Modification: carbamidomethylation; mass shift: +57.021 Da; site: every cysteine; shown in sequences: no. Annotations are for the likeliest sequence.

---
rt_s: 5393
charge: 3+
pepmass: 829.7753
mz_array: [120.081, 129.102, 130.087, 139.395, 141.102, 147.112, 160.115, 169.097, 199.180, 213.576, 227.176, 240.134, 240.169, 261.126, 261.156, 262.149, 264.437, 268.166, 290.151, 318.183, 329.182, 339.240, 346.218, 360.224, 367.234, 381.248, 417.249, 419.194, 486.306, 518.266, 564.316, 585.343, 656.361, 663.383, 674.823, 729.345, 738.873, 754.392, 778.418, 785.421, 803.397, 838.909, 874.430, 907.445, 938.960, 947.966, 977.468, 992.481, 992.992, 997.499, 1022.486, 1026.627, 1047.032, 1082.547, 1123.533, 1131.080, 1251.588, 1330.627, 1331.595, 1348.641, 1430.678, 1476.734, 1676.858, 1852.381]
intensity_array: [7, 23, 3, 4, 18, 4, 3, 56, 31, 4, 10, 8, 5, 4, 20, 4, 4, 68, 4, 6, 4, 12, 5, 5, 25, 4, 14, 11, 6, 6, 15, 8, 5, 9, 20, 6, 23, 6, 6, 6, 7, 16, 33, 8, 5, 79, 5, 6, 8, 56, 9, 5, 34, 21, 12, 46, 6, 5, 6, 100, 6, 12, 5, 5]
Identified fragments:
y13 1348.64
y18 2+ 947.97
internal PAV 268.17
y19 2+ 997.50
internal PA 169.10
y22 2+ 1131.08
y20 2+ 1047.03
y17 2+ 874.43
a2 199.18
internal PAVV 367.23
y14 2+ 738.87
y1-H2O 129.10
y21 2+ 1082.55
y3 261.16
y13 2+ 674.82
internal PA-CO 141.10
y16 2+ 838.91
y6 564.32
y5 417.25
y11 1123.53
y14 1476.73
internal FAAE 419.19
b2 227.18
y7 663.38
y10 1022.49
y9 907.45
internal PAVVFA 585.34
y15 2+ 803.40
F immonium 120.08
y8 778.42
internal VFA 318.18
y12 1251.59
y22 3+ 754.39
y13-H2O 1330.63
y4 360.22
y18-H2O 2+ 938.96
internal FAA 290.15
internal AEK 329.18
internal IPAV 381.25
y1 147.11
y1-NH3 130.09
Suggested sequence: LIPAVVFAAEKPQTDEDVFGVGGK [99%]
Mods: none
Calculated monoisotopic mass: 2486.3057 Da
Share of listed intensity explained: 87%
Bonds covered: 21 of 23
From protein: Dynein heavy chain, cytoplasmic (TGME49_294550, S8FCG7)
Residues: 4181-4204
Neutral mass: 2486.304 Da
Order not shown by the fragments: none

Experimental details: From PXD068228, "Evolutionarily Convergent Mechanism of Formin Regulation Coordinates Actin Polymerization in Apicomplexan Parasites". The sample derives from Toxoplasma gondii ME49. Experimental condition: strain: ME49; extract: in-gel tryptic digest. The protease used was trypsin. Acquired on Orbitrap Eclipse.